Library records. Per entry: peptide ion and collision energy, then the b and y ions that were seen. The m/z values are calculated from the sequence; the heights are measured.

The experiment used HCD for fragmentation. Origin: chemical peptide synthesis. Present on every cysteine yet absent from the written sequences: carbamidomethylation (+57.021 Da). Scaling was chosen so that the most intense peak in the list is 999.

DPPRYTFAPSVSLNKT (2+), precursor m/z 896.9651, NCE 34
120.066	16	y_1
213.087	38	b_2
248.160	503	y_2
310.140	68	b_3
362.203	306	y_3
474.732	162	b_8^2
475.287	54	y_4
523.259	87	b_9^2
562.320	195	y_5
566.775	55	b_10^2
616.309	28	b_11^2
629.304	17	b_5
659.825	19	b_12^2
661.388	35	y_6
716.367	47	b_13^2
730.352	34	b_6
790.925	43	y_14^2
839.452	999	y_15^2
845.473	159	y_8
877.420	105	b_7
916.510	39	y_9
948.457	395	b_8
1132.542	95	b_10
1231.611	63	b_11
1318.643	122	b_12
1431.727	192	b_13
1545.770	68	b_14
1580.843	25	y_14

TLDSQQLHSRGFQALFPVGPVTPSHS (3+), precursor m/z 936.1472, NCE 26
215.139	124	b_2
243.109	179	y_2
427.194	457	y_4
489.256	256	y_10^2
528.241	159	y_5
562.790	94	y_11^2
685.844	132	b_12^2
724.362	218	y_7
749.873	373	b_13^2
781.384	274	y_8
785.392	721	b_14^2
786.399	279	b_7
841.934	914	b_15^2
915.468	907	b_16^2
923.458	110	b_8
942.492	124	y_18^2
977.505	999	y_10
1010.490	145	b_9
1011.021	196	y_19^2
1013.529	141	b_18^2
1042.040	111	b_19^2
1124.573	299	y_11
1131.593	125	y_21^2
1237.658	150	y_12
1296.651	81	y_24^2

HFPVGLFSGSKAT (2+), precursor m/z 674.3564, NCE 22
191.103	7	y_2
285.135	999	b_2
319.198	15	y_3
463.251	21	y_5
481.256	21	b_4
532.293	19	y_11^2
538.277	7	b_5
550.283	23	y_6
579.309	32	b_11^2
605.827	189	y_12^2
614.827	327	b_12^2
651.361	36	b_6
697.352	29	y_7
798.430	28	b_7
867.457	34	y_9
885.462	25	b_8
942.483	20	b_9
1029.515	66	b_10
1063.578	867	y_11
1157.610	19	b_11
1210.647	51	y_12

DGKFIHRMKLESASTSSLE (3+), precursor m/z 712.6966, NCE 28
148.060	772	y_1
261.145	522	y_2
301.151	75	b_3
348.177	60	y_3
448.219	88	b_4
561.303	62	b_5
698.362	140	b_6
757.401	136	b_13^2
800.917	174	b_14^2
851.441	214	b_15^2
894.957	196	b_16^2
938.473	999	b_17^2
995.015	361	b_18^2

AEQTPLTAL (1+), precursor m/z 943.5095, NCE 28
132.102	3	y_1
201.087	31	b_2
304.187	94	y_3
329.146	98	b_3
417.271	13	y_4
430.193	227	b_4
514.324	999	y_5
527.246	49	b_5
615.371	136	y_6
640.330	110	b_6
741.378	137	b_7
743.430	21	y_7
812.415	130	b_8